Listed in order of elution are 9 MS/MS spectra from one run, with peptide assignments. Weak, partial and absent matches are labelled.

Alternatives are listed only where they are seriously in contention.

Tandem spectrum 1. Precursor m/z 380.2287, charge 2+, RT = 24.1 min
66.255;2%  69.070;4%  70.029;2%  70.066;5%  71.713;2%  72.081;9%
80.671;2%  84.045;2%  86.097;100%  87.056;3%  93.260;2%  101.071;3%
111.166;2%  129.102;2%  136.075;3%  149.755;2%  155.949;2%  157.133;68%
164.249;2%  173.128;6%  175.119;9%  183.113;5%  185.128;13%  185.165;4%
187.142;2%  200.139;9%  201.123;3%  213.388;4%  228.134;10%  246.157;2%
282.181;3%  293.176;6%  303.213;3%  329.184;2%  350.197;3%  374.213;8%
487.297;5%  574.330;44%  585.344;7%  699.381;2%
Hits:
  AISLQAR as its M+1 isotope, 0.98
Calculated monoisotopic mass: 757.4446 Da
Share of listed intensity explained: 74%
Assignments: 84.05 imm Q-NH3, 86.10 imm L/I, 101.07 imm Q, 157.13 a2, 173.13 int IS-CO, 175.12 y1, 183.11 int IS-H2O, 185.13 b2, 201.12 int IS, 246.16 y2, 329.18 int SLQ, 374.21 y3, 487.30 y4, 574.33 y5

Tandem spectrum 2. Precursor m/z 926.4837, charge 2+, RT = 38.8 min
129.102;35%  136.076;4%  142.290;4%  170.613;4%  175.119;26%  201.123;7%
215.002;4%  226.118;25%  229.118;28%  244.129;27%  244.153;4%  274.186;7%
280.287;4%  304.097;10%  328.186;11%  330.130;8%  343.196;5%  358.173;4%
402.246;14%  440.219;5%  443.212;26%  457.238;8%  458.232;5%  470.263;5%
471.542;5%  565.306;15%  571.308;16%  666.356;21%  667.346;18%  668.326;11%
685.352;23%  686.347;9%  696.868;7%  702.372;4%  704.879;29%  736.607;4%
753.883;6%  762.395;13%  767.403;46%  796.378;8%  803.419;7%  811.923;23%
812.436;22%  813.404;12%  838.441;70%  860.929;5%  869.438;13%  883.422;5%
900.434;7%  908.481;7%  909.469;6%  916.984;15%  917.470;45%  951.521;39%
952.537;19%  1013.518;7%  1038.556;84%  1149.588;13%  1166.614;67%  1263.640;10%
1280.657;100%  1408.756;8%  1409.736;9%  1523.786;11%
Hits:
  IDVDKNQSLATTYQVR as its M+1 isotope, 0.99
Calculated monoisotopic mass: 1849.9534 Da
Share of listed intensity explained: 83%
Assignments: 136.08 imm Y, 175.12 y1, 201.12 a2, 229.12 b2, 244.13 int DK, 274.19 y2, 328.19 b3, 330.13 int DVD, 343.20 int VDK, 358.17 int DKN, 402.25 y3, 443.21 b4, 457.24 int VDKN, 458.23 int KNQS, 565.31 y4, 571.31 b5, 666.36 y5, 667.35 b6-H2O, 668.33 b6-NH3, 685.35 b6, 704.88 y12++, 753.88 y13-NH3++, 762.40 y13++, 767.40 y6, 796.38 b7-NH3, 803.42 y14-NH3++, 811.92 y14++, 813.40 b7, 838.44 y7, 860.93 y15-NH3++, 869.44 y15++, 883.42 b8-NH3, 900.43 b8, 916.98 precursor-H2O++, 917.47 precursor-NH3++, 951.52 y8, 1013.52 b9, 1038.56 y9, 1149.59 y10-NH3, 1166.61 y10, 1263.64 y11-NH3, 1280.66 y11, 1408.76 y12, 1523.79 y13

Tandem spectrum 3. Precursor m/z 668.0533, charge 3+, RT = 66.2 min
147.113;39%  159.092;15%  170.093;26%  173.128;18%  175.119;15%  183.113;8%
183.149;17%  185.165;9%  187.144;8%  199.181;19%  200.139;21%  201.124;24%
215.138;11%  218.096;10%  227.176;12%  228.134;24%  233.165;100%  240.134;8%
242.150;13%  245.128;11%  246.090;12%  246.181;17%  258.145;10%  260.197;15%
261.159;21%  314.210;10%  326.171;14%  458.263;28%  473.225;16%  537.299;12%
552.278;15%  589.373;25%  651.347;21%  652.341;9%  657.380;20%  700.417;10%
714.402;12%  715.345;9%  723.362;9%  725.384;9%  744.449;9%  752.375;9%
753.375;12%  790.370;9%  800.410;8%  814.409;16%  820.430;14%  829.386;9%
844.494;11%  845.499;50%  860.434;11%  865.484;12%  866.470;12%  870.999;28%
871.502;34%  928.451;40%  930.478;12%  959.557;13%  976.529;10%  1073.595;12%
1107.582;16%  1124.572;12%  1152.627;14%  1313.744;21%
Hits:
  FISLINPEKEIQPFVVK as its M+1 isotope, 0.99
Calculated monoisotopic mass: 2000.1346 Da
Share of listed intensity explained: 33%
Assignments: 147.11 y1, 173.13 y3++, 233.17 a2, 246.18 y2, 261.16 b2, 314.21 int ISL, 589.37 y5, 657.38 y11++, 714.40 y12++, 725.38 int PEKEIQ, 871.00 y15++, 871.50 y15++ isotope, 959.56 y8, 1313.74 y11

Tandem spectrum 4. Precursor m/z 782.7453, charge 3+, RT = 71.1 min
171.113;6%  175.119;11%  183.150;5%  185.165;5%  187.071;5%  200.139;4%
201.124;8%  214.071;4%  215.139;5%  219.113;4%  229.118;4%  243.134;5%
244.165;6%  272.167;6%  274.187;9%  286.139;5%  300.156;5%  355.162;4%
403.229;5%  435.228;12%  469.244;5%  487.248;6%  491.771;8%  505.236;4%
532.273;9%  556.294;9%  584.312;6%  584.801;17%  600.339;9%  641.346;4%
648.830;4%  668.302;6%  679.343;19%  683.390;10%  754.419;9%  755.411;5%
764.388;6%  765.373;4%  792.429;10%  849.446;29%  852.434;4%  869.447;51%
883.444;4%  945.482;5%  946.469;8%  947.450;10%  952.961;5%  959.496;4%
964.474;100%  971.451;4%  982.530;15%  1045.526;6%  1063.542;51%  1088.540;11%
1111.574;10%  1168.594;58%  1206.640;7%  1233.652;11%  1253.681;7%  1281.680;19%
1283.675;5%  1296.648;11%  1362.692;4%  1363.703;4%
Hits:
  RPTQTVADIEGLVN(+0.98)GIFEDIR as its M+2 isotope, 0.90
Calculated monoisotopic mass: 2343.2070 Da
Share of listed intensity explained: 78%
Assignments: 171.11 int VA, 175.12 y1, 187.07 int AD, 201.12 int TV, 215.14 int IE-CO, 229.12 int DI, 243.13 int IE, 286.14 int VAD, 300.16 int ADI, 403.23 y3, 435.23 b8++, 491.77 b9++, 532.27 y4, 556.29 b10++, 584.31 b5, 584.80 b11++, 641.35 b12++, 679.34 y5, 683.39 b6, 754.42 b7, 792.43 y6, 849.45 y7, 869.45 b8, 946.47 y8-H2O, 947.45 y8-NH3, 964.47 y8, 982.53 b9, 1045.53 y9-H2O, 1063.54 y9, 1111.57 b10, 1168.59 b11, 1233.65 y11, 1253.68 a12, 1281.68 b12, 1362.69 y12, 1363.70 y12 isotope

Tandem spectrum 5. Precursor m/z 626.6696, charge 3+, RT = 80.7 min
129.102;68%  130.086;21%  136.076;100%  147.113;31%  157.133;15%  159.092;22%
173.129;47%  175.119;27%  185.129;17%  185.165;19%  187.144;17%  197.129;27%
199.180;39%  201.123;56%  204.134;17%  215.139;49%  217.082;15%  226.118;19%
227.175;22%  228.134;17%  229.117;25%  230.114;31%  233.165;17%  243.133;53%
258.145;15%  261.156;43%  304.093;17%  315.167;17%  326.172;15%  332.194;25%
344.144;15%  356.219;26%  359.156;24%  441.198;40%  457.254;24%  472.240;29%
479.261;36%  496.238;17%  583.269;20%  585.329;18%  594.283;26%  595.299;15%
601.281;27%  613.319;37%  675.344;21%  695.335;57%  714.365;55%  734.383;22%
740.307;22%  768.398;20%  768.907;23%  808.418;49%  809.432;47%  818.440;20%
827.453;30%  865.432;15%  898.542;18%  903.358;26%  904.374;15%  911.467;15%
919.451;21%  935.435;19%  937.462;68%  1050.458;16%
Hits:
  TQELLELIELTDFANK as its M+1 isotope, 0.99
Calculated monoisotopic mass: 1875.9830 Da
Share of listed intensity explained: 39%
Assignments: 129.10 y1-H2O, 130.09 y1-NH3, 147.11 y1, 230.11 b2, 261.16 y2, 315.17 y3-NH3, 332.19 y3, 356.22 int ELL, 359.16 b3, 472.24 b4, 479.26 y4, 585.33 b5, 594.28 y5, 695.34 y6, 714.37 b6, 808.42 y7, 809.43 b7-H2O, 827.45 b7, 919.45 y8-H2O, 937.46 y8

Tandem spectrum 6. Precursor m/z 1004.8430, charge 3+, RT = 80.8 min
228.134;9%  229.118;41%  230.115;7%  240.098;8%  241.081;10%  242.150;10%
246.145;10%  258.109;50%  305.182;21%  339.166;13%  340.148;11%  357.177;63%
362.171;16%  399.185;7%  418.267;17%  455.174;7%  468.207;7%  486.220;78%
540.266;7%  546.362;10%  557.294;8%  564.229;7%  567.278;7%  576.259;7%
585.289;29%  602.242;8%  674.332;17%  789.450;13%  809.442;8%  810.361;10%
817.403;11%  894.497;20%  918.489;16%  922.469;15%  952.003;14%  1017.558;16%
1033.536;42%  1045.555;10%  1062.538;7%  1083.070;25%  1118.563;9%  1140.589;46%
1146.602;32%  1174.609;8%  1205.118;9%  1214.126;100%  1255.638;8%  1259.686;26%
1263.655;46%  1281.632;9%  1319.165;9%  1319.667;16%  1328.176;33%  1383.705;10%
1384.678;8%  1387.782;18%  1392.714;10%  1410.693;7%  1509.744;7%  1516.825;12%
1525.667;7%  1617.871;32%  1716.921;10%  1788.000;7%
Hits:
  DLQEVFDVYDAVTEKIEVENEKITGK as its M+1 isotope, 0.99
Calculated monoisotopic mass: 3010.5023 Da
Share of listed intensity explained: 79%
Assignments: 229.12 b2, 230.12 int QE-CO, 240.10 int QE-H2O, 242.15 int LQ, 258.11 int QE, 305.18 y3, 339.17 b3-H2O, 340.15 b3-NH3, 357.18 b3, 362.17 int VFD, 418.27 y4, 468.21 b4-H2O, 486.22 b4, 546.36 y5, 557.29 a5, 567.28 b5-H2O, 585.29 b5, 789.45 y7, 809.44 y14++, 894.50 y16++, 918.49 y8, 952.00 y17++, 1017.56 y9, 1033.54 y18++, 1083.07 y19++, 1140.59 y20++, 1146.60 y10, 1205.12 y21-H2O++, 1214.13 y21++, 1259.69 y11, 1263.66 y22++, 1319.17 y23-H2O++, 1319.67 y23-NH3++, 1328.18 y23++, 1387.78 y12, 1516.83 y13, 1617.87 y14

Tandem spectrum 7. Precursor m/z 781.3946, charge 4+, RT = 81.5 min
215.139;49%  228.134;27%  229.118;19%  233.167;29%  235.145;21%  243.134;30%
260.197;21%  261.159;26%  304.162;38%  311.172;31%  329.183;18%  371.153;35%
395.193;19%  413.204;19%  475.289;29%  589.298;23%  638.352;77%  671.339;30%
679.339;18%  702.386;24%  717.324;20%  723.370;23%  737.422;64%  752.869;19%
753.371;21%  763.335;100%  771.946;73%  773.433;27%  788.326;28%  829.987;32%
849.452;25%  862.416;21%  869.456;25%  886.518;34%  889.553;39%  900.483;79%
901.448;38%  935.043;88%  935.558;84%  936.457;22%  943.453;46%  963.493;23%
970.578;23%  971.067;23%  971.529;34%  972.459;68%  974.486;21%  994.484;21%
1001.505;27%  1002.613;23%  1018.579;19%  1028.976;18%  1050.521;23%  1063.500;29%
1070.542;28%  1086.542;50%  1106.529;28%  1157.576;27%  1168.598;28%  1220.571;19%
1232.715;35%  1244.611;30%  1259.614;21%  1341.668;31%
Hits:
  EWGLYDKVWQAGAMLLPVNSVGVMGDER as its M+2 isotope, 0.85
Calculated monoisotopic mass: 3119.5209 Da
Share of listed intensity explained: 18%
Assignments: 304.16 y2, 589.30 b9++, 752.87 b13++, 753.37 b13++ isotope, 763.34 y7, 862.42 y8, 963.49 y19-H2O++, 974.49 b8-NH3, 1063.50 y10, 1086.54 b19++, 1106.53 y21-NH3++, 1259.61 y12

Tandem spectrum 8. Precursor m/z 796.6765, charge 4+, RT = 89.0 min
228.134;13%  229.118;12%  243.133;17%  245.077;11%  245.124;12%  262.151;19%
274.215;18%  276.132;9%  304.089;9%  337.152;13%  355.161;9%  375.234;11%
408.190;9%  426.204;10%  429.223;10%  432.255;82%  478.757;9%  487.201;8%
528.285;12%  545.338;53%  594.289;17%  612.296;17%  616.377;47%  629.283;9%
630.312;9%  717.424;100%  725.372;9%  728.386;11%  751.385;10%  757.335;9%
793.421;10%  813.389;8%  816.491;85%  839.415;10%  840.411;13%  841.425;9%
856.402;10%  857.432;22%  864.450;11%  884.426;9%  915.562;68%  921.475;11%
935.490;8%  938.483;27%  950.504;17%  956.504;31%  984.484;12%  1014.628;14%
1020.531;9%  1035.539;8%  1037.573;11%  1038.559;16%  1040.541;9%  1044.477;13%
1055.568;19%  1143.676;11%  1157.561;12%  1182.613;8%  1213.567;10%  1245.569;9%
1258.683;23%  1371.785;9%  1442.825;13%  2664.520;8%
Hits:
  EVGSASVINVVLEEDAQALDEVVVTALGISR as its M+1 isotope, 0.98
Calculated monoisotopic mass: 3181.6718 Da
Share of listed intensity explained: 69%
Assignments: 228.13 int IN, 229.12 b2, 243.13 int LE, 245.08 int ED, 245.12 y2-NH3, 262.15 y2, 355.16 b4-H2O, 375.23 y3, 426.20 b5-H2O, 432.26 y4, 487.20 int LEED, 545.34 y5, 612.30 b7-H2O, 616.38 y6, 630.31 b7, 717.42 y7, 725.37 b8-H2O, 816.49 y8, 839.42 b9-H2O, 840.41 b9-NH3, 857.43 b9, 915.56 y9, 938.48 b10-H2O, 956.50 b10, 1014.63 y10, 1037.57 b11-H2O, 1055.57 b11, 1143.68 y11, 1258.68 y12, 1371.79 y13, 1442.83 y14

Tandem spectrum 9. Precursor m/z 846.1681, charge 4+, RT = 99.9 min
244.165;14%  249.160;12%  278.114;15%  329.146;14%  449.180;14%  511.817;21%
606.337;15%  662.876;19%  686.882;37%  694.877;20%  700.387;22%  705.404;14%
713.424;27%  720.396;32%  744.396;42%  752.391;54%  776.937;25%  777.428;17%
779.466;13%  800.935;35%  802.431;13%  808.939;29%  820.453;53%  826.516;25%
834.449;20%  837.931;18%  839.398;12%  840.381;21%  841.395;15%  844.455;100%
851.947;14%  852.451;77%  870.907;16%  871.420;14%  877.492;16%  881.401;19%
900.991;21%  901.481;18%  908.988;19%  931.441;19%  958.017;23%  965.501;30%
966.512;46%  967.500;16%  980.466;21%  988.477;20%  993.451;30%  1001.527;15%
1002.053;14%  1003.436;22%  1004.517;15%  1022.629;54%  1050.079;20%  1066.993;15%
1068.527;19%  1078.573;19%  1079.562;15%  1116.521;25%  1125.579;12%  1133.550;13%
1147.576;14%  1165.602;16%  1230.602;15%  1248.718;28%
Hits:
  TGDTMSDEKHPIVLESMNFPEPVIGIAVEPK as its M+1 isotope, 0.55
  TGDTMSDEKHPIVLESMN(+0.98)FPEPVIGIAVEPK, 0.05
A deamidated peptide is hard to tell from a heavier isotope of the unmodified one.
Assignments, taking the likeliest candidate: 244.17 y2, 511.82 y10++, 713.42 y7, 826.52 y8, 870.91 b16++, 993.45 b18++, 1022.63 y10, 1066.99 b19++, 1248.72 y12

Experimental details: The sample comes from Maribacter sp. MAR_2009_72. Conditions of this sample: strain: MAR_2009_72 (DSM 29384); material: cells; medium: HaHa_100V with 0.3 g/L casamino acids; treatment: galactose; dose: 2 g/L; time: harvest at OD600 0.25. Proteolytic enzyme: trypsin. Recorded with HCD fragmentation (instrument: Q Exactive HF).